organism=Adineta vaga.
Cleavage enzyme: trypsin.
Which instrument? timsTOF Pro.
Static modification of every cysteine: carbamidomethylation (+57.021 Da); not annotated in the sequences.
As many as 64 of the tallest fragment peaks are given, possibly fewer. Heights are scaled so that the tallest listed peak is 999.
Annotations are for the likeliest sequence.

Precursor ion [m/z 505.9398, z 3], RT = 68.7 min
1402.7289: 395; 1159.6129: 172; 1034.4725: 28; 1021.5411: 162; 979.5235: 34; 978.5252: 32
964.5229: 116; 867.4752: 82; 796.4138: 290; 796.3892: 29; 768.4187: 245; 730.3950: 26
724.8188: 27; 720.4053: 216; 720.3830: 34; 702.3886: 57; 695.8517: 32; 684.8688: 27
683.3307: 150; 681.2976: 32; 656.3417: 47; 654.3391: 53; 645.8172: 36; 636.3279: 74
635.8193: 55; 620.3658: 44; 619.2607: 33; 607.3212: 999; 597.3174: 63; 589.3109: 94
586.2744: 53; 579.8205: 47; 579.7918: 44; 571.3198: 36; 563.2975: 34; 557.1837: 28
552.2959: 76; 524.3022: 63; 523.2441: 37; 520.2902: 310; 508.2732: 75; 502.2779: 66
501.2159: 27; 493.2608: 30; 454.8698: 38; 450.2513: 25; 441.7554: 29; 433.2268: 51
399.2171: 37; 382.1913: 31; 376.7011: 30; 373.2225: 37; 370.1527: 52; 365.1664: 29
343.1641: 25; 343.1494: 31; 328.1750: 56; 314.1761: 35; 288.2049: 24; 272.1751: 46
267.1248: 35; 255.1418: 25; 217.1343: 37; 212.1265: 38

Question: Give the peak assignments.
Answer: 217.1343 a2+ | 255.1418 y2-NH3+ | 272.1751 y2+ | 373.2225 y3+ | 502.2779 y4-H2O+ | 520.2902 y4+ | 524.3022 a5+ | 552.2959 b5+ | 563.2975 b10-H2O++ | 589.3109 y5-H2O+ | 607.3212 y5+ | 684.8688 y12++ | 702.3886 y6-H2O+ | 720.4053 y6+ | 768.4187 a7+ | 796.4138 b7+ | 867.4752 y7+ | 964.5229 y8+ | 978.5252 b9-H2O+ | 979.5235 b9-H2O+ isotope | 1021.5411 y9+

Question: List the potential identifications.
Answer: FPLHGPFLSFTPR
Confidence in the match: firm, 99%

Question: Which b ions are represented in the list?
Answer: b5 and b7.

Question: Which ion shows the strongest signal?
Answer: m/z 607.3212 is labelled y5+, which refers to the last 5 residues (SFTPR), charge 1+.

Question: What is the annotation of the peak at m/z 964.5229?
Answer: The ion observed at m/z 964.5229 is y8+. It represents the last 8 residues (PFLSFTPR), charge 1+.

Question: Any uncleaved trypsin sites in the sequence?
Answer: No site was missed.